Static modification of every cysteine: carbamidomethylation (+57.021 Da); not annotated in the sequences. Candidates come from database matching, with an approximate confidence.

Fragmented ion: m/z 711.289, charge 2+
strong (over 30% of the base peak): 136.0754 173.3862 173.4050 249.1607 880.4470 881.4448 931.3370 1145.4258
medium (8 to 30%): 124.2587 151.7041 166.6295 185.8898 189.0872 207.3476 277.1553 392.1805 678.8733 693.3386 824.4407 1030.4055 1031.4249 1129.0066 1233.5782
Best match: YLDVDDTEDEHA (moderate, 80%)
Measured neutral mass: 1420.563 Da
Fragment matches: 1145.4258 is y10; 249.1607 is a2; 931.3370 is y8; 136.0754 is immonium Y; 1030.4055 is y9; 392.1805 is b3; 277.1553 is b2

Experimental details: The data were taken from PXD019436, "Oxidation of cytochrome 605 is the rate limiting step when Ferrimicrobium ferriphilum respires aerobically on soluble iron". The specimen is from Ferrimicrobium acidiphilum DSM 19497. The study asks which respiratory proteins let the acidophilic actinobacterium Ferrimicrobium acidiphilum oxidise extracellular ferrous iron, combining in situ absorbance kinetics on intact cells with genomic and proteomic analysis. For the proteome, a single cell pellet was digested and fractionated offline into 12 fractions, each analysed by LC-MS/MS. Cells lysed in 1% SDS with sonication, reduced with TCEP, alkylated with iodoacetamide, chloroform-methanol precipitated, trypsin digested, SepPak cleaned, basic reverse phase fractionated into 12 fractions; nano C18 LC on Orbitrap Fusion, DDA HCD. Experimental condition: run type: fraction series; strain: DSM 19497; material: cells; fraction: basic reverse phase fraction 09. Proteins were digested with trypsin. Fragment spectra were generated by HCD and measured on Orbitrap Fusion.